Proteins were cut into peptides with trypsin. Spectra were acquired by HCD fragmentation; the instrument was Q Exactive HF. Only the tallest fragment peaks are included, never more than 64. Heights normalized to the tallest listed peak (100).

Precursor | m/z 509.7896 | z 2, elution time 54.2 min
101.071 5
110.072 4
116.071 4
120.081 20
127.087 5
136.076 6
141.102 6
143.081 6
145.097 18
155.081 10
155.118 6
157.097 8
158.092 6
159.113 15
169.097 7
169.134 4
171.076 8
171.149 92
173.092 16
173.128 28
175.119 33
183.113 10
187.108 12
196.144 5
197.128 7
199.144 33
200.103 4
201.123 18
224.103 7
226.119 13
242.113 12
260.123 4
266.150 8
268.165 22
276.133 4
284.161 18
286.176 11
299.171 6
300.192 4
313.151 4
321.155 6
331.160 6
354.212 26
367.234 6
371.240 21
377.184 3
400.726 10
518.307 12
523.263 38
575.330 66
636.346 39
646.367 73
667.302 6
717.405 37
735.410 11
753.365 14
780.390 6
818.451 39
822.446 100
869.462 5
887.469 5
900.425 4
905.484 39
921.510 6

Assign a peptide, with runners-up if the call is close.
ISTAAGFPVR
Certainty: 0.99

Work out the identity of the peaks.
120.081 is immonium F, 143.081 is int AA, 145.097 is int TA-CO, 155.081 is int TA-H2O, 158.092 is y1-NH3+, 169.134 is int PV-CO, 173.092 is int TA, 173.128 is a2+, 175.119 is y1+, 183.113 is b2-H2O+, 197.128 is int PV, 200.103 is int AAG, 201.123 is b2+, 242.113 is int STA-H2O, 260.123 is int STA, 276.133 is int AGF, 284.161 is b3-H2O+, 331.160 is int STAA, 354.212 is y3-NH3+, 371.240 is y3+, 400.726 is y8-H2O++, 518.307 is y4+, 575.330 is y5+, 646.367 is y6+, 717.405 is y7+, 818.451 is y8+, 887.469 is y9-H2O+, 905.484 is y9+

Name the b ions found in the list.
b2.

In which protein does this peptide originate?
Dynein axonemal heavy chain 7 (CHLRE_05g244250v5, A0A2K3DSC5), residues 1139 to 1148.

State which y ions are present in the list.
y1, y3, y4, y5, y6, y7, y8 and y9.